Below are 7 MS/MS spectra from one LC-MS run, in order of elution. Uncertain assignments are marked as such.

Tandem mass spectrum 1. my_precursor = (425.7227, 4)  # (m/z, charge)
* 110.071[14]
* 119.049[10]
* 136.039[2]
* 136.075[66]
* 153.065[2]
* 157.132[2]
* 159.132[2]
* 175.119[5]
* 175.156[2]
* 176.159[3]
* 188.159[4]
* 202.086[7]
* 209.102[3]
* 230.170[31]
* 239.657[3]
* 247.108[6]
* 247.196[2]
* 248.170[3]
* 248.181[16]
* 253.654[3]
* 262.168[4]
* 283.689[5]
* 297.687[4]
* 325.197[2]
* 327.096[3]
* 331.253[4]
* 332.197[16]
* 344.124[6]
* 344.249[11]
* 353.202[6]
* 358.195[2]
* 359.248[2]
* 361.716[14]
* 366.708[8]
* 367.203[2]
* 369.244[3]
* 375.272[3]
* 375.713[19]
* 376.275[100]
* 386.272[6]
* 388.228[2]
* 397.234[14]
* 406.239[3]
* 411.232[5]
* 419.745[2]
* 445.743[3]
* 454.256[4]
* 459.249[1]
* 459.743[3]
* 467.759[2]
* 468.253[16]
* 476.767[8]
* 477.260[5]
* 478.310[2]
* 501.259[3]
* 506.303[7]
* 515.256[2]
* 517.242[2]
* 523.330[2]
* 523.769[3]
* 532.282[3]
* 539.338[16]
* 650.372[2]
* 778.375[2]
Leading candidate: [TMT6plex]-RHAS[Phospho]SANQYK[TMT6plex]
How sure: 90%
Other contenders: [TMT6plex]-RHASS[Phospho]ANQYK[TMT6plex] 5%
Same sequence; the site is what is uncertain.
Source protein: Actin filament-associated protein 1-like 1 (AFAP1L1, Q8TED9)
Organism: Homo sapiens
Matched peaks (best match): {"110.071": "imm H", "136.075": "imm Y", "209.102": "int. HA", "230.170": "intact tag", "253.654": "b2-NH3 2+", "262.168": "b2 2+", "297.687": "b3 2+", "332.197": "b4-H3PO4 2+", "359.248": "y1-NH3", "375.713": "b5-H3PO4 2+", "376.275": "y1", "386.272": "b1", "411.232": "b6-H3PO4 2+", "468.253": "b7-H3PO4 2+", "506.303": "b2-NH3", "517.242": "b7 2+", "523.330": "b2", "532.282": "b8-H3PO4 2+", "539.338": "y2", "650.372": "y3-NH3"}

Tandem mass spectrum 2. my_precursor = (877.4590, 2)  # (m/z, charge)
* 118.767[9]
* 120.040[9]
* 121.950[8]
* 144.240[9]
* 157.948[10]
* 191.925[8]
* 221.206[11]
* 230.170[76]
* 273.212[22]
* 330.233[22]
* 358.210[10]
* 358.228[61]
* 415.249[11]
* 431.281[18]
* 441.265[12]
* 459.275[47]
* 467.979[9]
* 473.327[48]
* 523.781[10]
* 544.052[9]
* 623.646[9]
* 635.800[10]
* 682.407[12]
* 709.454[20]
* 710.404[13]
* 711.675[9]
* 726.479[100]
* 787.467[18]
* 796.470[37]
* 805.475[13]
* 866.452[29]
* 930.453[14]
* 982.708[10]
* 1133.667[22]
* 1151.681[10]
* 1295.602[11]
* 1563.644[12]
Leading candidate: [TMT6plex]-QTPM[Oxidation]ASS[Phospho]PRPK[TMT6plex]
How sure: 85%
Other contenders: nothing close
Source protein: Heterochromatin protein 1-binding protein 3 (HP1BP3, Q5SSJ5)
Organism: Homo sapiens
Matched peaks: {"230.170": "intact tag", "330.233": "a1", "358.228": "b1", "431.281": "a2", "441.265": "b2-H2O", "459.275": "b2", "473.327": "y2", "709.454": "y4-NH3", "710.404": "b5-CH4SO", "726.479": "y4", "930.453": "b7-H3PO4"}

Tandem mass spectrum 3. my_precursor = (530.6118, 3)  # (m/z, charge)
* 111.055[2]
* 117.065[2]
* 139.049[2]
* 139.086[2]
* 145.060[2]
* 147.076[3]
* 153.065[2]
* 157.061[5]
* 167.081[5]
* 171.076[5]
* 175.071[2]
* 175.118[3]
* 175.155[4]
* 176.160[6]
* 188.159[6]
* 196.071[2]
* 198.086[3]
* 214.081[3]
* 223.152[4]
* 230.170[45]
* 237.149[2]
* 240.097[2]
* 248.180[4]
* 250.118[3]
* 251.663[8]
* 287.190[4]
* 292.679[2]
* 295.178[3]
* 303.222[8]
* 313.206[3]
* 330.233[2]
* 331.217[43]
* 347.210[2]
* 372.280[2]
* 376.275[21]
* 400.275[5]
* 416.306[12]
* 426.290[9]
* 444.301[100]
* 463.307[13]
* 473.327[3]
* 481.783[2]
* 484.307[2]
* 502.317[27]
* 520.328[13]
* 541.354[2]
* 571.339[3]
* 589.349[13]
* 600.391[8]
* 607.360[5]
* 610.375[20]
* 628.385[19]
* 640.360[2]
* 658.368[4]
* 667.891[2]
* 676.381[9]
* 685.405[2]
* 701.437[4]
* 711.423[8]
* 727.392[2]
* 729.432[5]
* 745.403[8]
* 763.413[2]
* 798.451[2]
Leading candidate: [TMT6plex]-TLPSTSS[Phospho]SGSK[TMT6plex]
How sure: 50%
Other contenders: [TMT6plex]-TLPSTSSS[Phospho]GSK[TMT6plex] 30%; [TMT6plex]-TLPSTS[Phospho]SSGSK[TMT6plex] 15%
Same sequence; the site is what is uncertain.
Source protein: Nuclear factor 1 C-type (NFIC, P08651)
Organism: Homo sapiens
Matched peaks (best match): {"117.065": "int. SG-CO", "145.060": "int. SG", "223.152": "y2-H2O 2+", "230.170": "intact tag", "251.663": "y3-H2O 2+", "295.178": "y4-H2O 2+", "303.222": "a1", "331.217": "b1", "376.275": "y1", "416.306": "a2", "426.290": "b2-H2O", "444.301": "b2", "463.307": "y2", "502.317": "y3-H2O", "520.328": "y3", "541.354": "b3", "589.349": "y4-H2O", "600.391": "a4", "607.360": "y4", "610.375": "b4-H2O", "628.385": "b4", "676.381": "y5-H3PO4", "701.437": "a5", "711.423": "b5-H2O", "729.432": "b5", "763.413": "y6-H3PO4", "798.451": "b6-H2O"}

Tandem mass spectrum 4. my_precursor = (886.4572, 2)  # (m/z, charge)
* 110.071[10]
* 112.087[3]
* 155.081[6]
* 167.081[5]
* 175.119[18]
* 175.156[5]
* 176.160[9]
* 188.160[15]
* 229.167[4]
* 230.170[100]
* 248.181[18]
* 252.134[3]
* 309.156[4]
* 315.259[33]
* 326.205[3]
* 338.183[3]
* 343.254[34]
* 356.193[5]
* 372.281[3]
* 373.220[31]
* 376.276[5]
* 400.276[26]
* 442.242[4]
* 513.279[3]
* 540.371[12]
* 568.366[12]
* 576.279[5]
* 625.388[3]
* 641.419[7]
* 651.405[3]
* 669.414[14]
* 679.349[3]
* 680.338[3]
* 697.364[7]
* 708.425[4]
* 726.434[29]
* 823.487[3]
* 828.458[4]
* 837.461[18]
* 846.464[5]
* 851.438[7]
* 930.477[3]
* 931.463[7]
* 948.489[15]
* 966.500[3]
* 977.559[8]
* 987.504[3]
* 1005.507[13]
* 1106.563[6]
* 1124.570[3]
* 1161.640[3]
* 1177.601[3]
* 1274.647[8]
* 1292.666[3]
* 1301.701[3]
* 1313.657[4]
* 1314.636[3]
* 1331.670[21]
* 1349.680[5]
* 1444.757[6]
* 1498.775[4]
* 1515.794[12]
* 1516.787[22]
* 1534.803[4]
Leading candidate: [TMT6plex]-LGPATGPPGPSAS[Phospho]PTR
How sure: 90%
Other contenders: nothing close
Source protein: Palmitoyltransferase ZDHHC8 (ZDHHC8, Q9ULC8)
Organism: Homo sapiens
Matched peaks: {"112.087": "imm R-NH3", "155.081": "int. GP", "175.119": "y1", "230.170": "intact tag", "252.134": "int. GPP", "309.156": "int. GPPG", "315.259": "a1", "343.254": "b1", "356.193": "y3-NH3", "372.281": "a2", "373.220": "y3", "400.276": "b2", "442.242": "y4-H3PO4", "513.279": "y5-H3PO4", "540.371": "a4", "568.366": "b4", "641.419": "a5", "651.405": "b5-H2O", "669.414": "b5", "697.364": "y7-H3PO4", "708.425": "b6-H2O", "726.434": "b6", "823.487": "b7", "837.461": "prec-H3PO4 2+", "851.438": "y9-H3PO4", "948.489": "y10-H3PO4", "977.559": "b9", "1005.507": "y11-H3PO4", "1106.563": "y12-H3PO4", "1161.640": "b11", "1177.601": "y13-H3PO4", "1274.647": "y14-H3PO4", "1301.701": "b13-H3PO4", "1331.670": "y15-H3PO4"}

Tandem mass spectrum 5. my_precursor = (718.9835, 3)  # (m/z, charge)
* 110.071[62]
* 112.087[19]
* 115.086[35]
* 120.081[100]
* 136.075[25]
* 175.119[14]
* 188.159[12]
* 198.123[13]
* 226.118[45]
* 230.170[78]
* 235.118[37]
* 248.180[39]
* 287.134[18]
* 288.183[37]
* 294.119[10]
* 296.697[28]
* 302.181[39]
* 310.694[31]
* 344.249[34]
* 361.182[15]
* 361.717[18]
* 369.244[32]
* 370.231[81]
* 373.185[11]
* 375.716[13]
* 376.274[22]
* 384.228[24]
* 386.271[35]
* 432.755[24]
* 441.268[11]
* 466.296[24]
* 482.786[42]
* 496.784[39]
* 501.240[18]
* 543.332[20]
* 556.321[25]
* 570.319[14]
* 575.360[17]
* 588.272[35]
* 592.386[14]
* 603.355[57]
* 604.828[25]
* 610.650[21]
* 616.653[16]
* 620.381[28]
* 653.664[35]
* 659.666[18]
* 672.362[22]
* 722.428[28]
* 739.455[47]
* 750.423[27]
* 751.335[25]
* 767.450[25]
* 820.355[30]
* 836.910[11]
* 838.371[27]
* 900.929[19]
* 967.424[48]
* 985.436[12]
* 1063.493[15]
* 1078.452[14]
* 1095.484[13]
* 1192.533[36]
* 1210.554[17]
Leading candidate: [TMT6plex]-RPHFPQFS[Phospho]YSAS[Phospho]GRE
How sure: 90%
Other contenders: [TMT6plex]-RPHFPQFS[Phospho]YS[Phospho]ASGRE 10%
Same sequence; the site is what is uncertain.
Source protein: RAC-gamma serine/threonine-protein kinase (AKT3, Q9Y243)
Organism: Homo sapiens
Matched peaks (best match): {"110.071": "imm H", "112.087": "imm R-NH3", "120.081": "imm F", "136.075": "imm Y", "230.170": "intact tag", "287.134": "y2-NH3", "302.181": "b3-NH3 2+", "310.694": "b3 2+", "361.182": "y3", "373.185": "int. FPQ", "375.716": "b4-NH3 2+", "384.228": "b4 2+", "386.271": "b1", "432.755": "b5 2+", "466.296": "b2-NH3", "496.784": "b6 2+", "501.240": "y5-H3PO4", "570.319": "b7 2+", "588.272": "y6-H3PO4", "592.386": "a3", "603.355": "b3-NH3", "604.828": "b8-H3PO4 2+", "620.381": "b3", "739.455": "a4", "750.423": "b4-NH3", "751.335": "y7-H3PO4", "767.450": "b4"}

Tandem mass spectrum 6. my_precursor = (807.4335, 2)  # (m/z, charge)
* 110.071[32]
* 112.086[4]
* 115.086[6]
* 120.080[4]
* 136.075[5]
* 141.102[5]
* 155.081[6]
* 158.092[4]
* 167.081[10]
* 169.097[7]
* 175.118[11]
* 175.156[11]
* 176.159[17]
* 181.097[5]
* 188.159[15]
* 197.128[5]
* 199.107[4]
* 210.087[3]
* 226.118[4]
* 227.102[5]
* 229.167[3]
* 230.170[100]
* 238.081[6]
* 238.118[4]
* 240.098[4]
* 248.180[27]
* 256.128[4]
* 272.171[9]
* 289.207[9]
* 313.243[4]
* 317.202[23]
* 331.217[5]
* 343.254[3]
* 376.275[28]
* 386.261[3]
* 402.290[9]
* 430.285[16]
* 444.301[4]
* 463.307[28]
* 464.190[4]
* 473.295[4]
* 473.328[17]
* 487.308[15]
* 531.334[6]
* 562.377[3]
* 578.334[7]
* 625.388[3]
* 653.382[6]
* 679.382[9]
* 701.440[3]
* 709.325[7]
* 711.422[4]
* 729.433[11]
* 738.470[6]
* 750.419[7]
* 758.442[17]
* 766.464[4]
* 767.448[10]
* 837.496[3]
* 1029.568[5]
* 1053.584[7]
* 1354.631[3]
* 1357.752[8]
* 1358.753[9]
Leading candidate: [TMT6plex]-SLGPS[Phospho]LATDK[TMT6plex]S
How sure: 99%
Other contenders: nothing close
Source protein: Thioredoxin-related transmembrane protein 1 (TMX1, Q9H3N1)
Organism: Homo sapiens
Matched peaks: {"230.170": "intact tag", "289.207": "a1", "317.202": "b1", "402.290": "a2", "430.285": "b2", "463.307": "y2", "487.308": "b3", "578.334": "y3", "653.382": "b5-H3PO4", "679.382": "y4", "750.419": "y5", "758.442": "prec-H3PO4 2+", "766.464": "b6-H3PO4", "837.496": "b7-H3PO4", "1029.568": "y8-H3PO4", "1053.584": "b9-H3PO4"}

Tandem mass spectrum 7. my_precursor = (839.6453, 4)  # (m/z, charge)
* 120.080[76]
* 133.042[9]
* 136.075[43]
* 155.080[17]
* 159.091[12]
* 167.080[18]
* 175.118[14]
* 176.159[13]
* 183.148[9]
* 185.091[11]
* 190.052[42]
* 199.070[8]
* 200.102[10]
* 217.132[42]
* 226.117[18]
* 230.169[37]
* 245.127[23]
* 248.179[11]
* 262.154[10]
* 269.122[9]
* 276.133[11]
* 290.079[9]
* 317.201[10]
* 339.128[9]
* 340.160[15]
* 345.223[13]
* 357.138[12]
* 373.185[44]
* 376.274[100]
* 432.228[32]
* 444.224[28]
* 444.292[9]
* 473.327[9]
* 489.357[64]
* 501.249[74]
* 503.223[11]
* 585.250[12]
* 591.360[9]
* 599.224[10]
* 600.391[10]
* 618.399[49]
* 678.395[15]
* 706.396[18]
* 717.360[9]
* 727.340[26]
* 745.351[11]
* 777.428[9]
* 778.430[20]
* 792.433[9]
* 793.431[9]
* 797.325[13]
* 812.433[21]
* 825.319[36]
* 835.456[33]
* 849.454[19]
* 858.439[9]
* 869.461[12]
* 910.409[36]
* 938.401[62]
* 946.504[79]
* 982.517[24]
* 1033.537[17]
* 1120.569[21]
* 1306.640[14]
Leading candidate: [TMT6plex]-SDS[Phospho]PEIPFQAAAGPSDGLDASSPGNSFVGLR
How sure: 99%
Other contenders: nothing close
Source protein: TP53-binding protein 1 (TP53BP1, Q12888)
Organism: Homo sapiens
Matched peaks: {"120.080": "imm F", "175.118": "y1", "200.102": "int. AAG", "226.117": "int. AGP", "230.169": "intact tag", "269.122": "int. PGN", "317.201": "b1", "345.223": "y3", "357.138": "int. GPSD", "373.185": "int. PFQ", "432.228": "b2", "444.224": "int. PFQA", "444.292": "y4", "501.249": "b3-H3PO4", "503.223": "int. PGNSF", "585.250": "int. PSDGLD", "591.360": "y5", "599.224": "b3", "678.395": "y6", "727.340": "b5-H3PO4", "792.433": "y7", "797.325": "a5", "825.319": "b5", "849.454": "y8", "910.409": "a6", "938.401": "b6", "946.504": "y9", "1033.537": "y10", "1120.569": "y11", "1306.640": "y13"}

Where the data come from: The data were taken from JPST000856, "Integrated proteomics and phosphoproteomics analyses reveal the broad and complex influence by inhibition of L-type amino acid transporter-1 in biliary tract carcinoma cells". The biological source of the sample is Homo sapiens. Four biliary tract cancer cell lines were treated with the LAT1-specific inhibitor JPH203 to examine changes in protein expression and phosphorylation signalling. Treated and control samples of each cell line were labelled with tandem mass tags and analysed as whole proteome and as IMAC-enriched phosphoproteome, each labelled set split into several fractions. The peptides come from proteins digested with trypsin. Analysis was carried out on Q Exactive.